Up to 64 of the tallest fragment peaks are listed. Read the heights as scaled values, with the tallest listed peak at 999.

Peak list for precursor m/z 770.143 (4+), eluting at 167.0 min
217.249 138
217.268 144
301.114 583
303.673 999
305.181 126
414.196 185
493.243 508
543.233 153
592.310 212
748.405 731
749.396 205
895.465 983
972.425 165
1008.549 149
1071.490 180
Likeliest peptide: DGQIELSNDVIATVVGGSANEIFGVVGMASK
Assignment confidence: 90%
PTMs: none
Molecular formula: C132H217N35O47S
Share of listed intensity explained: 73%
Bonds covered: 11 of 30
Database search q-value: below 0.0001
Precursor neutral mass: 3076.543 Da
Peak labels:
* 305.181 = y3
* 493.243 = y5
* 592.310 = y6
* 748.405 = y8
* 895.465 = y9
* 1008.549 = y10
* 301.114 = b3
* 414.196 = b4
* 543.233 = b5
* 972.425 = b9
* 1071.490 = b10

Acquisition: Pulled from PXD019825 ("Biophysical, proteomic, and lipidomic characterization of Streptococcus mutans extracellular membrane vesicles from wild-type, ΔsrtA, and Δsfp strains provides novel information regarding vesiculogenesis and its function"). The sample was prepared from Streptococcus mutans serotype C. Bligh and Dyer protein extraction, trypsin/Lys-C digestion, nanoLC on C18 with a 260 min gradient, Q Exactive HF Orbitrap, label-free, data-dependent acquisition. The sample: material: cytoplasmic membrane; medium: Terleckyj defined medium; genotype: wild type. Enzyme used for proteolysis: trypsin. Mass spectrometer: Q Exactive HF.